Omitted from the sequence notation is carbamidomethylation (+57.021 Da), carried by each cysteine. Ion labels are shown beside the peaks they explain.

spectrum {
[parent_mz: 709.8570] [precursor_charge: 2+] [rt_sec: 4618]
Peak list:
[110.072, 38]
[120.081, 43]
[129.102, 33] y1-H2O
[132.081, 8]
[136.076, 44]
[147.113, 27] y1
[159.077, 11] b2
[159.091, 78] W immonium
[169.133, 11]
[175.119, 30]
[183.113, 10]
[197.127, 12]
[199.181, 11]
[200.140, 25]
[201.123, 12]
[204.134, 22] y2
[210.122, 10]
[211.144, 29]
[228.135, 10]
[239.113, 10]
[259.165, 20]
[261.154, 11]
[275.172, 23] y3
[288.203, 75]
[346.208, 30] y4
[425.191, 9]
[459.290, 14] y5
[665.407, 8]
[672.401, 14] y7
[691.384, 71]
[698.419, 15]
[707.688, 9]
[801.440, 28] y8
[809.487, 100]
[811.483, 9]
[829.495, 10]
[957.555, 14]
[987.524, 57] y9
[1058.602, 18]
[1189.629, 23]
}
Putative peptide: SASWWENVIAAGK, 99%
PTMs: none; Matched intensity: 33%; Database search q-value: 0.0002; Protein: beta-glucosidase (LOC411978, A0A7M7L4T5); Location: 480-492; Species: Apis mellifera; Residues whose order the peaks leave open: S1-A2, S3-W4, N7-V8

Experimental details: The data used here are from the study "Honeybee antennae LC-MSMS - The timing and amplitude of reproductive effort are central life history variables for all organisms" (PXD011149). The sample was obtained from Apis mellifera. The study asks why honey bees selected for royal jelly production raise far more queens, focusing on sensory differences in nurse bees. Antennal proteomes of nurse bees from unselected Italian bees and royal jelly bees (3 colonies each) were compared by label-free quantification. Cleavage enzyme: trypsin. The data come from Q Exactive.